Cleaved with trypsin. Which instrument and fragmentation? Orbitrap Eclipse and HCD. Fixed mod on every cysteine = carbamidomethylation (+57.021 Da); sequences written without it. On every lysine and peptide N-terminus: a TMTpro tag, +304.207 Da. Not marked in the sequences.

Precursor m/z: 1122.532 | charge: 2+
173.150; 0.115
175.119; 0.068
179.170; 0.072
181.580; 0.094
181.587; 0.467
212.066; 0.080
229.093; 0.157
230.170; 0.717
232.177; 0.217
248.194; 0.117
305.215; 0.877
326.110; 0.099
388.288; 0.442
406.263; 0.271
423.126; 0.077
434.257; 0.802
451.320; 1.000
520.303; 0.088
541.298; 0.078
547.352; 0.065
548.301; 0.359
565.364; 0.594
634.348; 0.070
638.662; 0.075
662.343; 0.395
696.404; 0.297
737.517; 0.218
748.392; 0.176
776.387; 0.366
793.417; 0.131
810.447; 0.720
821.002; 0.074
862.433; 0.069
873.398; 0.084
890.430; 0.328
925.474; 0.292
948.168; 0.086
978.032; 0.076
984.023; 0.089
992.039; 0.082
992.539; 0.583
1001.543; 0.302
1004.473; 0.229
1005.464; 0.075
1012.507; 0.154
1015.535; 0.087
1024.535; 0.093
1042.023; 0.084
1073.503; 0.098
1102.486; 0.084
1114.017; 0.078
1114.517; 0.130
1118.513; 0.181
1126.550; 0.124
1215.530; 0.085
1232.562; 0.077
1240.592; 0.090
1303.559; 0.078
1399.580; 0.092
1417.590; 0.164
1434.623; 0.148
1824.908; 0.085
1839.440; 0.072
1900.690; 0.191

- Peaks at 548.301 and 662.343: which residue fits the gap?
  The step is 114.042; asparagine (N) has residue mass 114.043 and matches it.

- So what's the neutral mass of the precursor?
  2243.049 Da; that is (m/z − 1.00728) times 2.

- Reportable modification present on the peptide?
  Yes, this peptide has deamidation on N10.

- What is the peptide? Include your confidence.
  ENNNNNNNSN[Deamidated]NMNK
Confidence: firm
Not ruled out: none found

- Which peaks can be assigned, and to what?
  451.32 (y1); 305.22 (cleaved tag); 434.26 (b1); 810.45 (y4); 565.36 (y2); 662.34 (b3); 776.39 (b4); 548.30 (b2); 890.43 (b5); 696.40 (y3); 925.47 (y5); 406.26 (a1); 1004.47 (b6); 1118.51 (b7); 748.39 (a4); 1417.59 (b10-NH3); 229.09 (NN internal); 1012.51 (y6); 1434.62 (b10); 793.42 (y4-NH3); 1114.52 (prec-NH3²⁺ M+1); 1126.55 (y7); 1240.59 (y8); 520.30 (a2); 1215.53 (b8-NH3); 873.40 (b5-NH3); 1114.02 (prec-NH3²⁺); 1232.56 (b8); 634.35 (a3); 862.43 (a5); 547.35 (y2-H2O)

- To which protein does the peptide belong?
  Uncharacterized protein (PF3D7_1014900, Q8IJP6), residues 1804 to 1817.

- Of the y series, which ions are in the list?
  y1, y2, y3, y4, y5, y6, y7 and y8.

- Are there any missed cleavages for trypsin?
  Count: 0.

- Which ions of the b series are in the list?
  b1, b2, b3, b4, b5, b6, b7, b8 and b10.